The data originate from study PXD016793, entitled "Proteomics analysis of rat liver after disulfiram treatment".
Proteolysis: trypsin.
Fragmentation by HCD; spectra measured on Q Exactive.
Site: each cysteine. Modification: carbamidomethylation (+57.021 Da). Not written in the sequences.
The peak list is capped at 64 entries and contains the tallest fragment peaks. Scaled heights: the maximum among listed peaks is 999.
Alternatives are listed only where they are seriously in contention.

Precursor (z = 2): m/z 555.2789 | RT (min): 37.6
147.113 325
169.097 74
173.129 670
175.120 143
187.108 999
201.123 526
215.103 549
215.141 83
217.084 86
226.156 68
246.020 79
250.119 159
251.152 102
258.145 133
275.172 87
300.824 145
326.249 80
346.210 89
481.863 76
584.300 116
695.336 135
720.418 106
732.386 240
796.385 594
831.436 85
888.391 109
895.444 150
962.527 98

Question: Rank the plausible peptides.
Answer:
1) DVVTTTM[Oxidation]AGAK 0.99

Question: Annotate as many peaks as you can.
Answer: y1 = 147.113, a2 = 187.108, y2-NH3 = 201.123, b2 = 215.103, y3-NH3 = 258.145, y3 = 275.172, y4 = 346.210, y7 = 695.336, y8-CH4SO = 732.386, y8 = 796.385, y9 = 895.444